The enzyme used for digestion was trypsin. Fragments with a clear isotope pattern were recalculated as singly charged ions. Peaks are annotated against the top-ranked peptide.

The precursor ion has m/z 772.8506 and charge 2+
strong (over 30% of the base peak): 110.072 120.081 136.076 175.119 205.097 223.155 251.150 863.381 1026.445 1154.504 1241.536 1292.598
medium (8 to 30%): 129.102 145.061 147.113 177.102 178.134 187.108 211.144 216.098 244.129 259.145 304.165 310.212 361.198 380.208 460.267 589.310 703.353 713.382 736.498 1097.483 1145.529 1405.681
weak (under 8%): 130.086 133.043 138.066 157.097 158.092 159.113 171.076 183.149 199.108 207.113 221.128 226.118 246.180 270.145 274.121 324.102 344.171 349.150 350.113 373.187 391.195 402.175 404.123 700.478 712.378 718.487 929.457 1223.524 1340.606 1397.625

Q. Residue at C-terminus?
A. Arginine (R).

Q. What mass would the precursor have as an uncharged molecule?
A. 1543.687 Da, calculated as (m/z − 1.00728) × 2.

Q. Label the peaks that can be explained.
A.
175.119,y1
361.198,y2
460.267,y3
589.310,y4
703.353,y5
863.381,y6
1026.445,y7
1097.483,y8
1154.504,y9
1241.536,y10
1340.606,y11
1397.625,y12
205.097,b2
304.165,b3
391.195,b4
158.092,y1-NH3
344.171,y2-NH3
1223.524,y10-H2O
373.187,b4-H2O
177.102,a2
129.102,internal GV-CO
145.061,internal SG
157.097,internal GV
159.113,internal VS-CO
187.108,internal VS
216.098,internal SGA
226.118,internal GVS-H2O
244.129,internal GVS
324.102,internal YC(+57.02)
404.123,internal C(+57.02)NE
120.081,F immonium
133.043,C(cam) immonium
136.076,Y immonium

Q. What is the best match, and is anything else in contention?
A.
1) FGVSGAYC(+57.02)NEVWR [0.99]

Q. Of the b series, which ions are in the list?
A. b2, b3 and b4.

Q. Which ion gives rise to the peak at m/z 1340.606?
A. The peak at m/z 1340.606 is assigned to y11, which represents the last 11 residues (VSGAYCNEVWR), charge 1+.

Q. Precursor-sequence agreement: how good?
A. The calculated m/z equals 772.8512; accordingly, the error equals -0.7 ppm.